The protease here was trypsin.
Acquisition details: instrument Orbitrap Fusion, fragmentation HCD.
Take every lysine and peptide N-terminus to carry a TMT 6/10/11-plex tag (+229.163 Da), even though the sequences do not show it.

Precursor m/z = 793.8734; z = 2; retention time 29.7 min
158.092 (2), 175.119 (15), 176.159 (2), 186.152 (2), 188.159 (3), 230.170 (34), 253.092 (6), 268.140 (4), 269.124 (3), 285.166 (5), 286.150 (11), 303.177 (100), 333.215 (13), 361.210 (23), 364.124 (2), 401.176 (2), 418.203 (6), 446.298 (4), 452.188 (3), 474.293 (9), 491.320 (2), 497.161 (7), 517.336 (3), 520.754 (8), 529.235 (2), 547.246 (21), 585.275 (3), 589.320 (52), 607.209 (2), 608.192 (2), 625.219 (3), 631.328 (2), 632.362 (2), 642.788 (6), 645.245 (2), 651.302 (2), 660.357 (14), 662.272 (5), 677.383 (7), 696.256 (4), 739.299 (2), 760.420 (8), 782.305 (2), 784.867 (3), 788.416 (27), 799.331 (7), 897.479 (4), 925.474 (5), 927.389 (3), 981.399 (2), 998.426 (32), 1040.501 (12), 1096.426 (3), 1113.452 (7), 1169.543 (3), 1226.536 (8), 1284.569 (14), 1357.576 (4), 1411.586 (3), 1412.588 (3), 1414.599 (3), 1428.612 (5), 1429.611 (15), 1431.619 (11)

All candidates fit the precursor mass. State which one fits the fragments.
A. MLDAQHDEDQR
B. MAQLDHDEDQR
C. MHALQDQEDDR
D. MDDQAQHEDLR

Candidate A, MLDAQHDEDQR. Compare the matched b and y ions: 22 for A, 16 for B, 5 for C and 3 for D.

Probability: 99%
What each peak is: [(303.177, "y2"), (589.320, "b3"), (230.170, "cleaved tag"), (998.426, "y8"), (788.416, "b5"), (361.210, "b1"), (547.246, "y4"), (175.119, "y1"), (1284.569, "b9"), (660.357, "b4"), (333.215, "a1"), (1040.501, "b7"), (286.150, "y2-NH3"), (474.293, "b2"), (760.420, "a5"), (520.754, "b7++"), (1226.536, "y10"), (1113.452, "y9"), (497.161, "internal HDED"), (799.331, "y6"), (253.092, "internal HD"), (642.788, "b9++"), (418.203, "y3"), (662.272, "y5"), (285.166, "y2-H2O"), (925.474, "b6"), (897.479, "a6"), (446.298, "a2"), (927.389, "y7"), (784.867, "prec-H2O++"), (452.188, "internal DAQH"), (585.275, "b8++"), (1169.543, "b8"), (1096.426, "y9-NH3"), (782.305, "y6-NH3"), (645.245, "y5-NH3"), (632.362, "a4"), (529.235, "y4-H2O"), (401.176, "y3-NH3"), (158.092, "y1-NH3"), (981.399, "y8-NH3")]